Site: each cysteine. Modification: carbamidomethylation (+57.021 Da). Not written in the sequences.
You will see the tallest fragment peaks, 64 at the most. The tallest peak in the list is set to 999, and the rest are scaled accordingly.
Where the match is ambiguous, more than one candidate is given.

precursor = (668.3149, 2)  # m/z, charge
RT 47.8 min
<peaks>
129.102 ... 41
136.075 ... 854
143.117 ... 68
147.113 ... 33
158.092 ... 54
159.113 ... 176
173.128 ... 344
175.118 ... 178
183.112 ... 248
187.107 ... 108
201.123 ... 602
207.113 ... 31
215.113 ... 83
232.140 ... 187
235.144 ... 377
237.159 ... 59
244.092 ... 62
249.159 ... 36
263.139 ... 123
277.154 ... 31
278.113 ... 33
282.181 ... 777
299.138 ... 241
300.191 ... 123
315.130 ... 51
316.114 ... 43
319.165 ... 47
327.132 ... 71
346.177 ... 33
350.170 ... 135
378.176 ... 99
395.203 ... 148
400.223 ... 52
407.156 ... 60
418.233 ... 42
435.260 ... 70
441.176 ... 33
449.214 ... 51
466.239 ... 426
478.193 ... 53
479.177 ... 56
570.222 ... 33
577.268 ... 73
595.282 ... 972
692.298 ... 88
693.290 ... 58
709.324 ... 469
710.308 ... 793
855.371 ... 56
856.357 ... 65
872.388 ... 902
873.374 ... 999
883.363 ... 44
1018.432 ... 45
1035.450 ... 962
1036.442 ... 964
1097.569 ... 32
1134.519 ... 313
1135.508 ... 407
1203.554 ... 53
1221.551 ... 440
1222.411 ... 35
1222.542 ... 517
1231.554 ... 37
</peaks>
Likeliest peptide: ISVYYN(deam)EAYGR [high, 95%]
Molecular formula: C61H86N14O20
Matched intensity: 71%
Bonds covered: 10 of 10
Species: Homo sapiens
Precursor neutral mass: 1334.615 Da
Stretches of unproven order: none
Peak identities: 136.075 = Y immonium, 158.092 = y1-NH3+, 159.113 = internal SV-CO, 173.128 = a2+, 175.118 = y1+, 183.112 = b2-H2O+, 187.107 = internal SV, 201.123 = b2+, 215.113 = y2-NH3+, 232.140 = y2+, 235.144 = internal VY-CO, 263.139 = internal VY, 282.181 = b3-H2O+, 299.138 = internal YY-CO, 300.191 = b3+, 316.114 = internal N(deam)EA, 327.132 = internal YY, 350.170 = internal SVY, 378.176 = y3-NH3+, 395.203 = y3+, 449.214 = y4-NH3+, 466.239 = y4+, 479.177 = internal YN(deam)EA, 577.268 = y5-H2O+, 595.282 = y5+, 692.298 = y6-H2O+, 710.308 = y6+, 873.374 = y7+, 1018.432 = y8-H2O+, 1036.442 = y8+, 1135.508 = y9+, 1222.542 = y10+

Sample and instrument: In terms of species, the sample is from Homo sapiens. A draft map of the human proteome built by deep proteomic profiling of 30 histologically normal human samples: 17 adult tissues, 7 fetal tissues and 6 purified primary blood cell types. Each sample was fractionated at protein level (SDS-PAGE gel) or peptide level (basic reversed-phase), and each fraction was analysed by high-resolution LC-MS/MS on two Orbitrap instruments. Recorded for this sample: clinical group: histologically normal; time: adult; material: platelets; extract: SDS-PAGE gel protein fractionation; method: gel fractionation, LTQ Orbitrap Elite; fraction: 12. Protein digestion was performed with trypsin. The experiment used HCD for fragmentation.